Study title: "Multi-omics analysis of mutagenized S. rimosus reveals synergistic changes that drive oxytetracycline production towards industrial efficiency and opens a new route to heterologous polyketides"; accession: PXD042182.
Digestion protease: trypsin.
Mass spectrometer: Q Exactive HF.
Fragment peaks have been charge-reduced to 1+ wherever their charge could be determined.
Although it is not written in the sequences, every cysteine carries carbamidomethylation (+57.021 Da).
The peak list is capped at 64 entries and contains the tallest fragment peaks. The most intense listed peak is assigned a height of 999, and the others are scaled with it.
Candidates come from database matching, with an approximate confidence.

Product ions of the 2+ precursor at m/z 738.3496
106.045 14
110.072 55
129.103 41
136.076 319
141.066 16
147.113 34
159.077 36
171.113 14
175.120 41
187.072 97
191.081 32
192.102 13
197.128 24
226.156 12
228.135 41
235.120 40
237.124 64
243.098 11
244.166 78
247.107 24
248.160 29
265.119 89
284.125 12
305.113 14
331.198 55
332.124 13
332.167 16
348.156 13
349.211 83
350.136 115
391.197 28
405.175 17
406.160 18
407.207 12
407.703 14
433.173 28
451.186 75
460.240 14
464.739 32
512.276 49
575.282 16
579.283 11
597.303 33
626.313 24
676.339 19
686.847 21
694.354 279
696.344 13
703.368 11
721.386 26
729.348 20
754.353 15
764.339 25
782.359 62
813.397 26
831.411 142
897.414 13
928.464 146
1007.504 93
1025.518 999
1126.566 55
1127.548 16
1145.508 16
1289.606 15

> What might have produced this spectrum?
GEYTPPHPHESPK (99%)

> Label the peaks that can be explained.
147.113: y1 +K, 244.166: y2 +P, 331.198: y3 +S, 460.240: y4 +E, 597.303: y5 +H, 694.354: y6 +P, 831.411: y7 +H, 928.464: y8 +P, 464.739: y8++, 1025.518: y9 +P, 1126.566: y10 +T, 187.072: b2 +GE, 350.136: b3 +Y, 451.186: b4 +T, 782.359: b7 +PPH, 1145.508: b10 +PHE, 129.103: y1-H2O, 226.156: y2-H2O, 579.283: y5-H2O, 676.339: y6-H2O, 813.397: y7-H2O, 407.207: y7-H2O++, 407.703: y7-NH3++, 1007.504: y9-H2O, 332.124: b3-H2O, 433.173: b4-H2O, 764.339: b7-H2O, 159.077: a2, 754.353: a7, 729.348: prec-H2O++, 235.120: int(PH), 237.124: int(YT-CO), 247.107: int(YT-H2O), 265.119: int(YT), 110.072: immonium H, 136.076: immonium Y

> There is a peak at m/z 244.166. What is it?
mz=244.166; ion=y2; description=the last 2 residues (PK), charge 1+